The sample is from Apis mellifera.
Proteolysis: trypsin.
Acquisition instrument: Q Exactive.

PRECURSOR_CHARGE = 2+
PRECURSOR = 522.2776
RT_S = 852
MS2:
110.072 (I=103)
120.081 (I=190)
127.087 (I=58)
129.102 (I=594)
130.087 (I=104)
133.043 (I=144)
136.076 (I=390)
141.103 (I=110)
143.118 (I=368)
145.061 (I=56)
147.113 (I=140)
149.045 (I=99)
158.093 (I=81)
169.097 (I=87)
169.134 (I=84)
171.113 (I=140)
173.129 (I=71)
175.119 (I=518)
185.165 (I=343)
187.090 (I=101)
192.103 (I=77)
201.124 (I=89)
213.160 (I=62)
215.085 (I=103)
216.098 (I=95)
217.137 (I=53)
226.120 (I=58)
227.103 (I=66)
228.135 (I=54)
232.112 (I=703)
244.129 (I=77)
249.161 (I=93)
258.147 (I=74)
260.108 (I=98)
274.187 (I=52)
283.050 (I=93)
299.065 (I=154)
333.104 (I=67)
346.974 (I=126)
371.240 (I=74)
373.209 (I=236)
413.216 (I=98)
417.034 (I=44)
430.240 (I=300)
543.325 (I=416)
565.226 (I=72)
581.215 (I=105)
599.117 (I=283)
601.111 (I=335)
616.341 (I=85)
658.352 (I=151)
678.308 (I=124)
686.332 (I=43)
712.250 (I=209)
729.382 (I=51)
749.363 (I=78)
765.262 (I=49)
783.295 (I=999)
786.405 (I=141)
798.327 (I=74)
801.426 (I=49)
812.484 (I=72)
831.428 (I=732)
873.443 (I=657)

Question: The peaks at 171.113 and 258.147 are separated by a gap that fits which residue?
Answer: For a gap of 87.034, the match is serine (S), with residue mass 87.032.

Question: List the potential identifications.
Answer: AVSGADLPSAR (confidence 0.99)

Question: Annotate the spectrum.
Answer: 143.118 (a2), 158.093 (y1-17), 171.113 (b2), 175.119 (y1), 216.098 (int(SGA)), 226.120 (int(VSG-18)), 244.129 (int(VSG)), 258.147 (b3), 413.216 (y4-17), 430.240 (y4), 543.325 (y5), 658.352 (y6), 729.382 (y7), 786.405 (y8), 873.443 (y9)

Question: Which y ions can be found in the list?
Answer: y1, y4, y5, y6, y7, y8 and y9.

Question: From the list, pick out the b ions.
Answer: b2 and b3.

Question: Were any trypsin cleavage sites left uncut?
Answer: Zero.

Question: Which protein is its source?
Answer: Uncharacterized protein LOC412774 isoform X1 (LOC412774, A0A7M7R5Z4), residues 278 to 288.